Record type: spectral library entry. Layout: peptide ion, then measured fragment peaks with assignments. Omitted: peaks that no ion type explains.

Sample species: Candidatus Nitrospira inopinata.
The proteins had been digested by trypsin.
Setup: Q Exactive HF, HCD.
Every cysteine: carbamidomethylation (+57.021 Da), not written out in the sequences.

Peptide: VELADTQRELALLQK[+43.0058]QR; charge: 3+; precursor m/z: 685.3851
157.134 7 internal-LA-CO
159.077 9 internal-AD-CO
175.119 30 y1
185.129 8 internal-LA
187.072 7 internal-AD
201.124 80 a2
229.119 94 b2
303.178 22 y2
342.203 15 b3
474.281 16 y3
585.312 11 y4-NH3
602.338 33 y4
698.392 7 y5-NH3
715.423 25 y5
755.430 12 y12-NH3++
763.944 36 y12++
812.945 12 y13-NH3++
821.457 32 y13++
828.507 17 y6
848.464 21 y14-NH3++
856.976 56 y14++
899.550 12 y7
905.005 38 y15-NH3++
913.518 100 y15++
969.519 19 y16-NH3++
978.039 26 y16++
1042.521 7 b9
1226.640 15 b11
1339.728 7 b12
ID confidence: high, 90%

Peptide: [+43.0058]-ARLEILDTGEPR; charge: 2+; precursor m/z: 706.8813
102.056 2 Imm-E
112.088 6 Imm-R-NH3
115.051 3 b1
158.093 5 y1-NH3
175.119 24 y1
243.134 3 internal-LE
254.126 5 b2-NH3
254.162 2 y2-H2O
255.146 23 y2-NH3
271.152 7 b2
272.172 100 y2
367.210 6 b3-NH3
496.252 7 b4-NH3
513.280 6 b4
559.285 54 y5
626.363 2 b5
674.310 6 y6
697.875 4 precursor-H2O++
698.367 54 precursor-NH3++
739.446 3 b6
787.396 9 y7
837.449 9 b7-NH3
854.475 42 b7
900.480 10 y8
1012.543 4 b9
1029.524 6 y9
1113.592 11 a10
1124.562 13 b10-NH3
1141.588 34 b10
ID confidence: high, 85%

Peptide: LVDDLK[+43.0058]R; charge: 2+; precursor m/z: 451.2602
72.082 39 Imm-V
86.097 100 Imm-L/I
112.087 1 Imm-R-NH3
158.093 1 y1-NH3
175.119 14 y1
185.165 87 a2
213.160 17 b2
215.103 1 internal-VD
328.187 1 b3
329.195 1 y2-NH3
344.146 1 internal-DDL
346.220 2 y2
442.278 5 y3-NH3
459.304 8 y3
557.306 5 y4-NH3
574.332 6 y4
672.332 25 y5-NH3
689.359 24 y5
771.400 5 y6-NH3
788.429 4 y6
ID confidence: high, 90%

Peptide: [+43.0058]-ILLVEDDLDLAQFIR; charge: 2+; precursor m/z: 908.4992
129.103 33 a1
157.098 42 b1
158.093 5 y1-NH3
175.119 37 y1
185.129 6 internal-LA
185.166 5 internal-LV-CO
199.181 10 internal-LL-CO
200.103 8 internal-AQ
201.124 8 internal-VE-CO
213.160 10 internal-LV
227.176 18 internal-LL
229.119 10 internal-VE
270.182 100 b2
288.203 10 y2
342.203 5 internal-LVE
344.145 6 internal-VED
355.271 5 a3
383.266 59 b3
435.272 16 y3
482.336 18 b4
563.331 17 y4
634.369 20 y5
747.452 25 y6
862.481 18 y7
975.570 14 y8
1090.595 16 y9
1205.617 30 y10
1316.650 10 y11-H2O
1334.661 52 y11
1433.729 45 y12
1546.810 11 y13
ID confidence: high, 90%